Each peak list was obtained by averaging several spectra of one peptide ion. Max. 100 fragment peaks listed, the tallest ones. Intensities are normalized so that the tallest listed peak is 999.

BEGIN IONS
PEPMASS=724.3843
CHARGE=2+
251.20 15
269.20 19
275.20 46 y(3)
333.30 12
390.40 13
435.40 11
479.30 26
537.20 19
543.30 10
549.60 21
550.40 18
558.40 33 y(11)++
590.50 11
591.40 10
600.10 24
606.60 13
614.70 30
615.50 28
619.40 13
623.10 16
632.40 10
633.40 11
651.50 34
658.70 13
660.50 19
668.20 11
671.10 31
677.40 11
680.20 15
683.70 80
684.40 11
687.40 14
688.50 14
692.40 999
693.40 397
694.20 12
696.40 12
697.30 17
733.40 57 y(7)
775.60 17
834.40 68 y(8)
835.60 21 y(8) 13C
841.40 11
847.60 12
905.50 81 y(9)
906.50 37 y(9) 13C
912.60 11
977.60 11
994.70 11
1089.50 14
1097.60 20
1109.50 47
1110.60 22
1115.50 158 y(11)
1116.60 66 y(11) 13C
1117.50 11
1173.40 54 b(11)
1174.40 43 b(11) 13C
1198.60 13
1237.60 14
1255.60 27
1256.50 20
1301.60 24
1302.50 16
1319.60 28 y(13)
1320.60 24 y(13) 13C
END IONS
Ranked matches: {"KGM[+15.9949]PIATPVFDGAK": "99%"}
Modifications: oxidation on M3
Explained intensity: 24%
Residues the ladder does not order: G2-M3, P4-I5, P8-D11, G12-K14

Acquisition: Derived from Escherichia coli. Fragmentation mode: CID. Expect fragment mass errors of up to 0.5 m/z.